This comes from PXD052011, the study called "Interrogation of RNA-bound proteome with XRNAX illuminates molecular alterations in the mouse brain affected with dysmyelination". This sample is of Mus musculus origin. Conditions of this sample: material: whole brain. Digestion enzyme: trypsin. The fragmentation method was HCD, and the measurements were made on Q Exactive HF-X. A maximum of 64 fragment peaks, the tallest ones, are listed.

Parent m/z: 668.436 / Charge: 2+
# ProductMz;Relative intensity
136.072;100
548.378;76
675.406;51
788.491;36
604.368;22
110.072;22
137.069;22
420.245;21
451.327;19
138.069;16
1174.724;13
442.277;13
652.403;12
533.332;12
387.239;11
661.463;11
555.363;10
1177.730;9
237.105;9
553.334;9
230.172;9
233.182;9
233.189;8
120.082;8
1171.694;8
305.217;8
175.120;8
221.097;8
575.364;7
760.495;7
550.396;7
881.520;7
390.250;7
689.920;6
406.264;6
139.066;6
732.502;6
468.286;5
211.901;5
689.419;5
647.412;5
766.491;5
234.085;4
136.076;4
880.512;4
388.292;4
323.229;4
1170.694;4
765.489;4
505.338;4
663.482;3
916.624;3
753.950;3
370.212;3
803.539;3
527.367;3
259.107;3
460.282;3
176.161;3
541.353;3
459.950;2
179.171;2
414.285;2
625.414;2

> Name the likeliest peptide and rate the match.
#1 [TMTpro]-DLAALPK[TMTpro] 0.98

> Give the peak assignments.
  305.217 cleaved tag
  420.245 b1
  451.327 y1
  505.338 a2
  533.332 b2
  548.378 y2
  604.368 b3
  647.412 a4
  661.463 y3
  675.406 b4
  732.502 y4
  760.495 a5
  788.491 b5
  803.539 y5
  916.624 y6